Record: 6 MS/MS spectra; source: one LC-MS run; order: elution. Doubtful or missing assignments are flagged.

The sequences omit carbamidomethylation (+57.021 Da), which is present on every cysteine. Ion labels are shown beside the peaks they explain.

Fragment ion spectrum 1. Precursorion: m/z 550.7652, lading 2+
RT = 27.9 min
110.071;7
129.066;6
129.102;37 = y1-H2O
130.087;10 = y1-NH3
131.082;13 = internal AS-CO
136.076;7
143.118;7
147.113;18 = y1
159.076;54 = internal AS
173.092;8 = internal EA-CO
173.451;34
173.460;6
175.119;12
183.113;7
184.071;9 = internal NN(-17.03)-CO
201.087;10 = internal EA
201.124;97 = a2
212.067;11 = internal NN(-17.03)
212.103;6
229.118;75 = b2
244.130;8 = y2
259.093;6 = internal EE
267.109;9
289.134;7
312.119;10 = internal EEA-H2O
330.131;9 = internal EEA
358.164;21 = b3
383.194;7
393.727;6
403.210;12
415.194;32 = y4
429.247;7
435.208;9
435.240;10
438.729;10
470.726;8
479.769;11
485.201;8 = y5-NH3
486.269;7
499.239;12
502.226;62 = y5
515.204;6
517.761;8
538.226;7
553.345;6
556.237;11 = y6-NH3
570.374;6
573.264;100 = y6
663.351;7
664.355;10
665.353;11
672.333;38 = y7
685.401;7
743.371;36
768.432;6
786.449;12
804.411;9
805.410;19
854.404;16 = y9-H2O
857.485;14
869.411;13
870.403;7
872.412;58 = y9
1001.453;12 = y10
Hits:
1. VEEAVASGNN(-17.03)K 45%
2. VEEAVASGN(-17.03)NK 30%

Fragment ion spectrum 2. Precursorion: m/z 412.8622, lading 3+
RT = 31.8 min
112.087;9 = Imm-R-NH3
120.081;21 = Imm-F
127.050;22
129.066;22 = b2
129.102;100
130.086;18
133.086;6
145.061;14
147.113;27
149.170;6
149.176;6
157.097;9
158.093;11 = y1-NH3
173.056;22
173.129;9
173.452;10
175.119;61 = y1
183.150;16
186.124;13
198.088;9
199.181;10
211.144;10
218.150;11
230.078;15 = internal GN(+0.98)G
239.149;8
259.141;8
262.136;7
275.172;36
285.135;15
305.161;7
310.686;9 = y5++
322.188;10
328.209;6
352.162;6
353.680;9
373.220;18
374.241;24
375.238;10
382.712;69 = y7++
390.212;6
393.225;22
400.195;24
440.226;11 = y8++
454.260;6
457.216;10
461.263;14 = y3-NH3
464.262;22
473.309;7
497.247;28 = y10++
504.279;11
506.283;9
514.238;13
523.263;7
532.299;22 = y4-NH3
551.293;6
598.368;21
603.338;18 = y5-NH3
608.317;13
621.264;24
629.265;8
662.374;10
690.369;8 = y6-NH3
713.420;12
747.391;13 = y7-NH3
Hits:
1. AGN(+0.98)GGDGSAAFRR 98%
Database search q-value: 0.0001

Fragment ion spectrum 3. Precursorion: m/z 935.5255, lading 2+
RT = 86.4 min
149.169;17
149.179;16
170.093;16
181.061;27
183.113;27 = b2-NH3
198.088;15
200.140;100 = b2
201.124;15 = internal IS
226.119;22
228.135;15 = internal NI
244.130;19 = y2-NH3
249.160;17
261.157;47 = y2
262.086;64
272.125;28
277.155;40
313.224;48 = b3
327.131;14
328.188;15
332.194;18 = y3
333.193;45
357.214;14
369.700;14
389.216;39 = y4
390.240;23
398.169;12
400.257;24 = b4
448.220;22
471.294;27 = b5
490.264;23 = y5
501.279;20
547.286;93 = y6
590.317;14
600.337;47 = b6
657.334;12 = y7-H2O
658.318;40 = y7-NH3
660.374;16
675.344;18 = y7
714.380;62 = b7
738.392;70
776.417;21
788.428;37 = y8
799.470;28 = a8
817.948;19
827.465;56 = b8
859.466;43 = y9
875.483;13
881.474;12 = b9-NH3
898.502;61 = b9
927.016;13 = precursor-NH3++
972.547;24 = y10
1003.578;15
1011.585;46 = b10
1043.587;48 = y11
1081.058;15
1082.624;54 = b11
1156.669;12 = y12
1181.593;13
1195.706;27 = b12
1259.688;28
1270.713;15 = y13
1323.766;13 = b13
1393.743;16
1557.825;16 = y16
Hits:
1. GK(+14.02)ISAENIALALQGTGANK 90%
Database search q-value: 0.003

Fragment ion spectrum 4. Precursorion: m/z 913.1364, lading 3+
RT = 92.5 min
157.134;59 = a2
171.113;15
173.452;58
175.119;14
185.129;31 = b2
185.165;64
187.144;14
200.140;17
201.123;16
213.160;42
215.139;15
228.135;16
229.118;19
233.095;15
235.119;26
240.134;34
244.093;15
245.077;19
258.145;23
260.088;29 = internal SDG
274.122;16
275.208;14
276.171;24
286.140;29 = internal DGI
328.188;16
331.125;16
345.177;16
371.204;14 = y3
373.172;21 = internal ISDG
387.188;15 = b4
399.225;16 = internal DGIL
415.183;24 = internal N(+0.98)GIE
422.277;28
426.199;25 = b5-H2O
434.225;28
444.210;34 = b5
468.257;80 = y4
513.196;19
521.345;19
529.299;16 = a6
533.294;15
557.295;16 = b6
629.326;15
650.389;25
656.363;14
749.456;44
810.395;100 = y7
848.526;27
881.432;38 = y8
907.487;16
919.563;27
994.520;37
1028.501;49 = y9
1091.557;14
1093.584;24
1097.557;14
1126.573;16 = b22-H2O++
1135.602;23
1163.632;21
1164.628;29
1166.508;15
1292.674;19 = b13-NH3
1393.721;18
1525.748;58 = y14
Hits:
1. AISDGILN(+0.98)GIEKPADTIFAPNMPHSK 80%
2. AISDGILNGIEKPADTIFAPNMPHSK as its M+1 isotope 10%

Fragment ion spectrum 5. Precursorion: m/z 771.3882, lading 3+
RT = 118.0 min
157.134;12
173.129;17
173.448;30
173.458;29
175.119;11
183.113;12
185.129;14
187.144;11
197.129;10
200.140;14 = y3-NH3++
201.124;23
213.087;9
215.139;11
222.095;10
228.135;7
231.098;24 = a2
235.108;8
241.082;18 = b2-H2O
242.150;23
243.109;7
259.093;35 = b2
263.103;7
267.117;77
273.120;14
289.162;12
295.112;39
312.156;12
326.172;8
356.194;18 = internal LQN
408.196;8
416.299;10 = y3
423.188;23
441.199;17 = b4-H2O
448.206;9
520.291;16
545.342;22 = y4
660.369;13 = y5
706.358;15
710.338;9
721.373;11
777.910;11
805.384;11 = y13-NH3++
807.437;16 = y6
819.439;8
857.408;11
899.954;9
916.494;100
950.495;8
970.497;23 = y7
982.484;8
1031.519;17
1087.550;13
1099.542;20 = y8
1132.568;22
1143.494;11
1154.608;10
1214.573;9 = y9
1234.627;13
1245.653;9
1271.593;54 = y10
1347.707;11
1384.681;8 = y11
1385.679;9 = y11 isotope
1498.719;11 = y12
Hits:
1. EEISILQNIGDEYFDEIRK as its M+1 isotope 99%
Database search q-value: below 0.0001

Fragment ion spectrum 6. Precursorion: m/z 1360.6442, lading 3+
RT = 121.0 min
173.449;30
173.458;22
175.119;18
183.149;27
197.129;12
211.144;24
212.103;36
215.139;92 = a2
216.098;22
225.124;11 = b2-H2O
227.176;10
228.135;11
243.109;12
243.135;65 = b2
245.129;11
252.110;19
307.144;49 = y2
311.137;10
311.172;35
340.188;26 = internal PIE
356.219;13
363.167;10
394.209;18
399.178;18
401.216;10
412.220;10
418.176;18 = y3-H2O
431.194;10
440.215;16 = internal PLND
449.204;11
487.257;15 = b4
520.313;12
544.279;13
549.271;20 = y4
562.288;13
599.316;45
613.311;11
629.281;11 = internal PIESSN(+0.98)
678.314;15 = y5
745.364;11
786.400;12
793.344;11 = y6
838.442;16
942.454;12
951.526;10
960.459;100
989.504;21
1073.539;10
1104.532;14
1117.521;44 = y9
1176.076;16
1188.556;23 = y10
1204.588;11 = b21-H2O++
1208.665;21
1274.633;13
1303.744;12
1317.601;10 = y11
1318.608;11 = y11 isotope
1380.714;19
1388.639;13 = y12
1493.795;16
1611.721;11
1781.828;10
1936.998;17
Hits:
1. EIFPIESSN(+0.98)GDVRLEYIGYELHEAEAPLNDELECK 55%
2. EIFPIESSNGDVRLEYIGYELHEAEAPLNDELECK as its M+1 isotope 30%

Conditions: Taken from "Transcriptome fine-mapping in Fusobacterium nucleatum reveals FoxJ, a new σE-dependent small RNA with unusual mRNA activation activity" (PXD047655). The sample was taken from Fusobacterium nucleatum subsp. nucleatum ATCC 23726. The sample: strain: ATCC 23726; material: cells; genome: NZ_CP028109.1. Proteins were subjected to digestion with trypsin. Instrument: Orbitrap Fusion; fragmentation: HCD.